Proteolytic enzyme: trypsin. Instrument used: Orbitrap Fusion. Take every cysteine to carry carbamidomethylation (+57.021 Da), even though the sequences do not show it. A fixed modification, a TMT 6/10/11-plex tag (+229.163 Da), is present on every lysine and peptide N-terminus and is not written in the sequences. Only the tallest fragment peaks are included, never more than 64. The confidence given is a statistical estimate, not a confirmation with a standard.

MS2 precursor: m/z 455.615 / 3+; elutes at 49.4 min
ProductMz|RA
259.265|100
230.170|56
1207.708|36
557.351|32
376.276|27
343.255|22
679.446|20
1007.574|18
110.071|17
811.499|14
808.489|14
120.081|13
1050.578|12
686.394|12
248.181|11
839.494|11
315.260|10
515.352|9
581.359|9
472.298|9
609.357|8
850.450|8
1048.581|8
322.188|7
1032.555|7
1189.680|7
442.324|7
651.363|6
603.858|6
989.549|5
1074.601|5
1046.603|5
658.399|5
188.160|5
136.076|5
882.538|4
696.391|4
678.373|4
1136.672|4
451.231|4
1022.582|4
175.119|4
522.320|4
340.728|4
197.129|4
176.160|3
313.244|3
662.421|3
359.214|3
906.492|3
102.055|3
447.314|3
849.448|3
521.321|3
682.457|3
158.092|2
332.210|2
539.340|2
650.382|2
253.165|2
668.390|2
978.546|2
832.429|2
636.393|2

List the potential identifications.
LVDEFRK
Certainty: confident, 99%

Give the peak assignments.
102.055 -> imm. E; 120.081 -> imm. F; 230.170 -> intact tag; 315.260 -> a1; 343.255 -> b1; 376.276 -> y1; 442.324 -> b2; 515.352 -> y2-NH3; 539.340 -> b3-H2O; 557.351 -> b3; 658.399 -> a4; 662.421 -> y3-NH3; 679.446 -> y3; 686.394 -> b4; 808.489 -> y4; 906.492 -> y5-NH3; 1022.582 -> y6

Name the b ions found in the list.
b1, b2, b3 and b4.

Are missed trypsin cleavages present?
1, C-terminal to R6.

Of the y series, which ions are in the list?
y1, y3, y4 and y6.

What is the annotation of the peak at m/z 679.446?
The signal at m/z 679.446 is annotated y3: the last 3 residues (FRK), charge 1+.